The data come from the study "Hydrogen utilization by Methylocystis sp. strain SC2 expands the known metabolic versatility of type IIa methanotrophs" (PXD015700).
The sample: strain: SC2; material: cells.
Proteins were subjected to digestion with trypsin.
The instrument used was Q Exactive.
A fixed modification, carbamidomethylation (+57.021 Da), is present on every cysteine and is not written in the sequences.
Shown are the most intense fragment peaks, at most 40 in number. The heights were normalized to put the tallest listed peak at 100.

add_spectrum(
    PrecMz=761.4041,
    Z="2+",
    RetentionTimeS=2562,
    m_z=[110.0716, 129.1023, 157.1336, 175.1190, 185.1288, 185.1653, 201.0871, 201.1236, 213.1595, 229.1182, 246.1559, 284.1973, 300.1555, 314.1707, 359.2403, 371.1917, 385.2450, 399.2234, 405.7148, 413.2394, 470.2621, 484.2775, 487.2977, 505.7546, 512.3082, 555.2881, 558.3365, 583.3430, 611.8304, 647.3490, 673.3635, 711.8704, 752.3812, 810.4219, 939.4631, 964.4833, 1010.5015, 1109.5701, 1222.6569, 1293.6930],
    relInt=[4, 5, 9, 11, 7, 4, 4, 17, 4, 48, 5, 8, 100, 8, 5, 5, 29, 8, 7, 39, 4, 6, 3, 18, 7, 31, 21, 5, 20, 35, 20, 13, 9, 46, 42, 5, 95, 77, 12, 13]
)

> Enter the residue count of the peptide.
14 residues in total.

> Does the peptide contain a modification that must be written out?
Nope.

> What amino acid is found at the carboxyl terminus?
Arginine, i.e. R.

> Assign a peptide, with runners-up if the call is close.
VEAIVAEHDAQLAR (99%)

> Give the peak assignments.
110.07 (Imm-H), 157.13 (int(AI-CO)), 175.12 (y1), 185.13 (int(AI)), 185.17 (int(IV-CO)), 201.09 (int(EA)), 201.12 (a2), 213.16 (int(IV)), 229.12 (b2), 246.16 (y2), 284.20 (int(AIV)), 300.16 (b3), 314.17 (int(EAI)), 359.24 (y3), 385.25 (a4), 405.71 (y7++), 413.24 (b4), 487.30 (y4), 505.75 (y9++), 512.31 (b5), 555.29 (y10++), 558.34 (y5), 583.34 (b6), 611.83 (y11++), 647.35 (y12++), 673.36 (y6), 711.87 (y13++), 810.42 (y7), 939.46 (y8), 1010.50 (y9), 1109.57 (y10), 1222.66 (y11), 1293.69 (y12)

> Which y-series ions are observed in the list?
y1, y2, y3, y4, y5, y6, y7, y8, y9, y10, y11, y12 and y13.

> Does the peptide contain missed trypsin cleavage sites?
No.

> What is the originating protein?
DUF3526 domain-containing protein (F7D13_08465, A0ABX6EHZ3, Methylocystis rosea), residues 366 to 379; the same sequence is also encoded elsewhere (other genes: 1).

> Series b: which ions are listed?
b2, b3, b4, b5 and b6.